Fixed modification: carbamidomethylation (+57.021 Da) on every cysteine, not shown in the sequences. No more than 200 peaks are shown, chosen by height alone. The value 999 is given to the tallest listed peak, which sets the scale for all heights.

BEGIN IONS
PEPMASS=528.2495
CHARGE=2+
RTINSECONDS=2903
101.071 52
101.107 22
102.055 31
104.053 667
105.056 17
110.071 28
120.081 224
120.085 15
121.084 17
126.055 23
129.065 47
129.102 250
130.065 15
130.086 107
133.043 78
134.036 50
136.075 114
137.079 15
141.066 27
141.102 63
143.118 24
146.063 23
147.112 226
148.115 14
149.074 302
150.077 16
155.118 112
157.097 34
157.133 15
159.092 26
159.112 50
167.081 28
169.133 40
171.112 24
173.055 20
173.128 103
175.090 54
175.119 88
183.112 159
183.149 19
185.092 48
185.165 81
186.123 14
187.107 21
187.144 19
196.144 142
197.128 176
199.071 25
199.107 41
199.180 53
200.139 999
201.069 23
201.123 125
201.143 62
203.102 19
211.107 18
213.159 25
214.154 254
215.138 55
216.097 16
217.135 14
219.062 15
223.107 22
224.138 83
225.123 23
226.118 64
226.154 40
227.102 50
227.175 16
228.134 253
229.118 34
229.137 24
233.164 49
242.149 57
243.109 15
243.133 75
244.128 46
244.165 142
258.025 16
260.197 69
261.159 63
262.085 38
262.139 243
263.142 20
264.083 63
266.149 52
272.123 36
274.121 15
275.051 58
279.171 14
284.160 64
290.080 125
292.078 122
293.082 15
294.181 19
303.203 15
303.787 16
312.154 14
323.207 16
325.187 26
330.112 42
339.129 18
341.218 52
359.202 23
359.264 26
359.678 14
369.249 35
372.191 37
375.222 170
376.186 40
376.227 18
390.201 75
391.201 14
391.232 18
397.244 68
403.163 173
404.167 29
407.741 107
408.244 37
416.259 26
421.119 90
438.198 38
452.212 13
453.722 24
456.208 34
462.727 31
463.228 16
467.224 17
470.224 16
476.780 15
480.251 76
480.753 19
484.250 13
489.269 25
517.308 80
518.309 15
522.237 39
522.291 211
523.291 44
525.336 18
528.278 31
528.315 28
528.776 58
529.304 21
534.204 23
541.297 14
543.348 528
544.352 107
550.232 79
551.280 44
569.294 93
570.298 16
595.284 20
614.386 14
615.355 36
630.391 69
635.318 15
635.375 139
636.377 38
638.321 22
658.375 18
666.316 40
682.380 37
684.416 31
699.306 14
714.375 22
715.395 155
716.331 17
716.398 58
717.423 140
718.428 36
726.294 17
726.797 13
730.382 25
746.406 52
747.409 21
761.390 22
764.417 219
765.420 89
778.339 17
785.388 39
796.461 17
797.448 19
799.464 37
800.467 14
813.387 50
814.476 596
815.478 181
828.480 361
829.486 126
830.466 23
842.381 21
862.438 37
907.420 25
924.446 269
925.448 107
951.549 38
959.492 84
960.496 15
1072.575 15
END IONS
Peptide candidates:
* MCELFLDK - confident, 99%
Modifications: only the fixed ones
Theoretical neutral mass: 1054.4827 Da
Peptide ends: one end was not made by the enzyme
Interpreted peaks:
immonium K 101.107
immonium E 102.055
immonium M 104.053
immonium M M+1 105.056
immonium F 120.081
immonium F M+1 121.084
y1-H2O 129.102
y1-NH3 130.086
immonium C(cam) 133.043
y1 147.112
y1 M+1 148.115
y2-H2O 244.128
y2 262.139
y2 M+1 263.142
a2 264.083
b2 292.078
b2 M+1 293.082
internal-ELF-H2O 372.191
y3 375.222
internal-FLD 376.186
y3 M+1 376.227
internal-ELF 390.201
internal-ELF M+1 391.201
internal-CEL 403.163
internal-CEL M+1 404.167
b3 421.119
y7-H2O++ 453.722
y7++ 462.727
y7++ M+1 463.228
internal-LFLD 489.269
y4 522.291
y4 M+1 523.291
b4 534.204
internal-CELF 550.232
y5 635.375
y5 M+1 636.377
y6-H2O 746.406
y6-H2O M+1 747.409
y6 764.417
y6 M+1 765.420
y7-NH3 907.420
y7 924.446
y7 M+1 925.448

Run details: The sample was taken from Actinia fragacea. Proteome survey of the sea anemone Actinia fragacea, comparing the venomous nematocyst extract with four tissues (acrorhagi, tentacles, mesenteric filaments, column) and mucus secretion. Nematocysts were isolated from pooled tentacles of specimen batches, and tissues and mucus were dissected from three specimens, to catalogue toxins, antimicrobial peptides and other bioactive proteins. Sample details: material: nematocysts; extract: SDT buffer protein extract, trypsin digest. Enzyme: trypsin. The experiment used Q Exactive HF as its mass spectrometer.